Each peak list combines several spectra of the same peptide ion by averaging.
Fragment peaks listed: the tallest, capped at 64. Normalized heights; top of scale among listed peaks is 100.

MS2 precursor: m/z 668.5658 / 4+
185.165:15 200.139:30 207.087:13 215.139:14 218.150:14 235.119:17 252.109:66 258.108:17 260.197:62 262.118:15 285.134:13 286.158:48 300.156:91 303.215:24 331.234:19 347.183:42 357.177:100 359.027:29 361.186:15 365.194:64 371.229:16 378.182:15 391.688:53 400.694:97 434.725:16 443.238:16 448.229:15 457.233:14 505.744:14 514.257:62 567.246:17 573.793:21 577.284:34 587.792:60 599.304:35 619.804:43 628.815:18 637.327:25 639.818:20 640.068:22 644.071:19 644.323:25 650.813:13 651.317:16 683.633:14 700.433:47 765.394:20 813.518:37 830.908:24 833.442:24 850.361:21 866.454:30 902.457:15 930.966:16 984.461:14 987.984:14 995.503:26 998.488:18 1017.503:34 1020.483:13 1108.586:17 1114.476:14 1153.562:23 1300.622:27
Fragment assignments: b6(2+) at 357.18 | b7(2+) at 400.69 | b5(2+) at 300.16 | b2 at 252.11 | b3 at 365.19 | y2 at 260.20 | b9(2+) at 514.26 | b10(2+) at 587.79 | b7-H2O(2+) at 391.69 | y5-NH3(2+) at 286.16 | b3-H2O at 347.18 | b5 at 599.30 | y12-H3PO4(2+) at 577.28 | y13-H3PO4 at 1300.62 | parent-H3PO4(4+) iso1 at 644.32 | b11(2+) at 637.33 | y8 at 833.44 | y16-H3PO4(2+) at 830.91 | y12-H3PO4 at 1153.56 | parent-H3PO4(4+) at 644.07 | b11-NH3(2+) at 628.82 | internal QE at 258.11 | internal PH at 235.12 | y3-H2O at 371.23 | y18-H3PO4(2+) at 930.97 | y13-H3PO4(2+) iso1 at 651.32 | internal NFV at 361.19 | internal NF at 262.12 | b8-H2O(2+) at 448.23 | y9-H3PO4 at 902.46 | b9-NH3(2+) at 505.74 | y19-H3PO4(2+) at 987.98 | y11 at 1114.48 | b8(2+) at 457.23 | y13-H3PO4(2+) at 650.81 | internal FH at 285.13
Sequence: HNLPHNSLNFVFHGGS(ph)GSTAQEIK - moderate; or HNLPHNSLNFVFHGGSGS(ph)TAQEIK - very low; or HNLPHNSLNFVFHGGSGST(ph)AQEIK - very low
Same sequence; the site is what is uncertain.
Taxon: Escherichia coli

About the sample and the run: The sample material stems from Escherichia coli. Note that fragmentation was by HCD.